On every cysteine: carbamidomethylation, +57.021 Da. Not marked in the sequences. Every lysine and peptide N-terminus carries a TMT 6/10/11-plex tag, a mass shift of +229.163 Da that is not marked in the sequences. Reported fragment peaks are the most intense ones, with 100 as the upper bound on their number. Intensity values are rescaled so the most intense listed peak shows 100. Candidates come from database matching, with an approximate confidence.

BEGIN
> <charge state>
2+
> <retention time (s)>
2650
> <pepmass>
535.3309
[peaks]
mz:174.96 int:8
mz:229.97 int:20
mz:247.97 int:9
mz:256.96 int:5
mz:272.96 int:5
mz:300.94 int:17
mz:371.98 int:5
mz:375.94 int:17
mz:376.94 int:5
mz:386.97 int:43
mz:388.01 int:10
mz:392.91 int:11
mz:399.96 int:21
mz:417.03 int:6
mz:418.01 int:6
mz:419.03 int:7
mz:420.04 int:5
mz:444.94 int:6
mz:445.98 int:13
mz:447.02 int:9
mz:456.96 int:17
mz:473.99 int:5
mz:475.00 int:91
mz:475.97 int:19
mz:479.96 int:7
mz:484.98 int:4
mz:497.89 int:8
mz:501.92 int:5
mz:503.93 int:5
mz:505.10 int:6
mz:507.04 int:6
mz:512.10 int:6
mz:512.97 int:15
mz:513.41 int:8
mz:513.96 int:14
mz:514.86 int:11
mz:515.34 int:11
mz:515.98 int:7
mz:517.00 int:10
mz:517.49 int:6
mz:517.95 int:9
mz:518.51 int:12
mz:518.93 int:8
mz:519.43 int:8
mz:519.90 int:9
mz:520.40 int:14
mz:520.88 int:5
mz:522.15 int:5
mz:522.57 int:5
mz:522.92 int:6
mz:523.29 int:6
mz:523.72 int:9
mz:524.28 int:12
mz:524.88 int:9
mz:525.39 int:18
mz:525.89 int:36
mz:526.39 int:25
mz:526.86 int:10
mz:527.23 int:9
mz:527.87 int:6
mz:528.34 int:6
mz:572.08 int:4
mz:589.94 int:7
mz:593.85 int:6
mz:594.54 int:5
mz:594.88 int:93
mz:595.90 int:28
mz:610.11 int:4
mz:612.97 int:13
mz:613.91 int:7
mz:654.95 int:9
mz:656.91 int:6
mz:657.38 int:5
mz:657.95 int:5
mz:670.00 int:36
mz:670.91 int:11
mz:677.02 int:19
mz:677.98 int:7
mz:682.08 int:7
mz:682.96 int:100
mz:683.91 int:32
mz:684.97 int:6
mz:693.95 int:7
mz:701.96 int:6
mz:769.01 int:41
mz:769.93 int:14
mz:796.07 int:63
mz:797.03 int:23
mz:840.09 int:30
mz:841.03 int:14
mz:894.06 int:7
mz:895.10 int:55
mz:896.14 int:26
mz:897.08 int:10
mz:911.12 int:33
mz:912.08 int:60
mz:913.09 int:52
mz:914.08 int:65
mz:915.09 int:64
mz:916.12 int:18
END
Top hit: AVGPQ[Deamidated]LVR
Conf.: 95%
Other possibilities: none
Modified residues: deamidation on Q5
Precursor error: -2.0 ppm
Matched intensity: 34%
Taxon: Homo sapiens
Observed mass: 1068.647 Da
Residues whose order the peaks leave open: P4-Q5
Peak identities:
m/z 174.96: y1
m/z 272.96: a1
m/z 300.94: b1
m/z 371.98: a2
m/z 386.97: y3
m/z 388.01: y3 13C
m/z 399.96: b2
m/z 456.96: b3
m/z 525.89: precursor-18^2+
m/z 612.97: y5
m/z 613.91: y5 13C
m/z 670.00: y6
m/z 670.91: y6 13C
m/z 682.96: b5
m/z 683.91: b5 13C
m/z 769.01: y7
m/z 769.93: y7 13C
m/z 796.07: b6
m/z 797.03: b6 13C
m/z 895.10: b7
m/z 896.14: b7 13C

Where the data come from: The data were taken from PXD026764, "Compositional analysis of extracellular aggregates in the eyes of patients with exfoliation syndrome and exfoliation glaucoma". Material from Homo sapiens was analysed. Sample details: material: lens capsule; fraction: 21% acetonitrile elution step. Digestion enzyme: trypsin. Spectra were acquired by CID fragmentation; the instrument was Orbitrap Fusion. Low-resolution MS/MS; allow 0.5 m/z on fragment masses.